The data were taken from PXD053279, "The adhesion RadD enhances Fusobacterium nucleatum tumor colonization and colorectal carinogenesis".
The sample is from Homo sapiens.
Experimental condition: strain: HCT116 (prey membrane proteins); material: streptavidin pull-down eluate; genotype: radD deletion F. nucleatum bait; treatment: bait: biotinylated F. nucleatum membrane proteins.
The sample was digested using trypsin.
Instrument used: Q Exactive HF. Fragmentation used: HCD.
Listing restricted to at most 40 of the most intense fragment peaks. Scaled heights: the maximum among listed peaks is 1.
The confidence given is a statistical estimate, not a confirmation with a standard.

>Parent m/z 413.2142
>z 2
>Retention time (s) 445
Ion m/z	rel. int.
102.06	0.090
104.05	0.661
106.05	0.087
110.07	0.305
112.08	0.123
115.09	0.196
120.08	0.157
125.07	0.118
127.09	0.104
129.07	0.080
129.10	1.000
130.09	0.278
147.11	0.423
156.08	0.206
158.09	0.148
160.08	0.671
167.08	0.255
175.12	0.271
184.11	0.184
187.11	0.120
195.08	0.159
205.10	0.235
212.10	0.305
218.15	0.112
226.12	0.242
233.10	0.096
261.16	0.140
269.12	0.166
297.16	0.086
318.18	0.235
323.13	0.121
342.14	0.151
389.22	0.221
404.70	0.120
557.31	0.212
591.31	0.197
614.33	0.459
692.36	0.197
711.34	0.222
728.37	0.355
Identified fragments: y1 (147.11), y2 (261.16), y3 (318.18), y4 (389.22), y6 (557.31), y7 (614.33), y8 (728.37), b2 (212.10), b3 (269.12), y1-H2O (129.10), y1-NH3 (130.09), y8-NH3 (711.34), b2-NH3 (195.08), a2 (184.11), p-NH3^2 (404.70), int. GPA (226.12), int. GPAA (297.16)
Matches:
- PNGPAAGNK, 99%
Modifications: none | Precursor mass error: -0.3 ppm | Backbone bonds with an ion: 7 of 8 | From protein: Ras-related protein Rab-5C (RAB5C, P51148) | Taxon: Homo sapiens | Neutral mass: 824.414 Da | Order taken from the database: P4-A5